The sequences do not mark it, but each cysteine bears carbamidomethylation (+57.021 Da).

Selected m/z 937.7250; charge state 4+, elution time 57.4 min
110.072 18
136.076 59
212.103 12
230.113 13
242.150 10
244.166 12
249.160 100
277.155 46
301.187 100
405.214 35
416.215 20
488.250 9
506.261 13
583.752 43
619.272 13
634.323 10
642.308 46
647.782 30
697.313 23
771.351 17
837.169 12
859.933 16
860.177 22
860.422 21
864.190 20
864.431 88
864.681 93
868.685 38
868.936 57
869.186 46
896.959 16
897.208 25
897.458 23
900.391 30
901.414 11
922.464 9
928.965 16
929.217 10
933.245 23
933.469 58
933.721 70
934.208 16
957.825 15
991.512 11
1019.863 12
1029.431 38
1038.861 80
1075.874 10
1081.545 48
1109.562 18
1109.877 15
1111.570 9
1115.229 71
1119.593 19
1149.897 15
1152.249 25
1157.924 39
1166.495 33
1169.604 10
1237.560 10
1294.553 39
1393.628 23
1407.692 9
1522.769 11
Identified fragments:
  110.07 H immonium
  136.08 Y immonium
  212.10 internal-QT-H2O
  230.11 internal-QT
  242.15 internal-LQ
  244.17 y2
  249.16 a2
  277.16 b2
  301.19 y3
  405.21 b3
  416.22 y4
  488.25 b4-H2O
  506.26 b4
  583.75 y10 2+
  619.27 y11 2+
  634.32 b5
  642.31 y6
  647.78 y12 2+
  697.31 y13 2+
  771.35 y7
  860.42 b8-NH3
  868.69 y32 4+
  868.94 y32 4+ 13C
  869.19 y32 4+ 13C2
  896.96 y33 4+
  897.21 y33 4+ 13C
  897.46 y33 4+ 13C2
  900.39 y8
  933.47 parent-NH3 4+
  933.72 parent-NH3 4+ 13C
  957.83 y26 3+
  1019.86 y28 3+
  1029.43 y9
  1038.86 y29 3+
  1081.55 y30 3+
  1111.57 b30 3+
  1115.23 y31 3+
  1119.59 b20-H2O 2+
  1149.90 b31 3+
  1157.92 y32 3+
  1166.50 y10
  1169.60 b21-NH3 2+
  1294.55 y12
  1393.63 y13
Ranking:
1. YLQTQGSVYKVSRLETTISTVVGAHEEEPEDGPK (confidence 99%)
Calculated mass: 3746.8639 Da
Bond coverage: 18 of 33
Observed mass: 3746.871 Da

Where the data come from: The sample was taken from Homo sapiens. The proteins had been digested by trypsin. The spectra were recorded with HCD fragmentation.